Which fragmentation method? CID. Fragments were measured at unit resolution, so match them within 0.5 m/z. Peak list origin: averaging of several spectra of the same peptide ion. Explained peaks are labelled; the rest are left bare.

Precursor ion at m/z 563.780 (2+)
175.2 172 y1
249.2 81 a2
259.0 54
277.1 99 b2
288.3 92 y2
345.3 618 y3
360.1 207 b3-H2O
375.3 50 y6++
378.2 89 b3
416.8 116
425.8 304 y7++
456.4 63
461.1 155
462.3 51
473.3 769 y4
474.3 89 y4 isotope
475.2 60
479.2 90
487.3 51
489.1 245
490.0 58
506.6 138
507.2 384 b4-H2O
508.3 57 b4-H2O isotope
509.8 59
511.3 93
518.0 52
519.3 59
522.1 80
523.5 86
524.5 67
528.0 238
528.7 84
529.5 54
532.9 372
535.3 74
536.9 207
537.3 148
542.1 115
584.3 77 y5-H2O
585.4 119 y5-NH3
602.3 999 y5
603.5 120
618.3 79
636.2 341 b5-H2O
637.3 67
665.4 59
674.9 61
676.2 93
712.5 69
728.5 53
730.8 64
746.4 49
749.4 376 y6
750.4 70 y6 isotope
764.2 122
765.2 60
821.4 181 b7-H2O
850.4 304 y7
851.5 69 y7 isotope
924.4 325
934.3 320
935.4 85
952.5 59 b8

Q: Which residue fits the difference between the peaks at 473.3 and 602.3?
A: A difference of 129.0 is observed; it matches glutamate (E), residue mass 129.0.

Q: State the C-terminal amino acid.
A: Arginine, R.

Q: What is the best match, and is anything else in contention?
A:
1. EFTFEQGLR [0.99]

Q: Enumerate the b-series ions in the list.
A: b2, b3 and b8.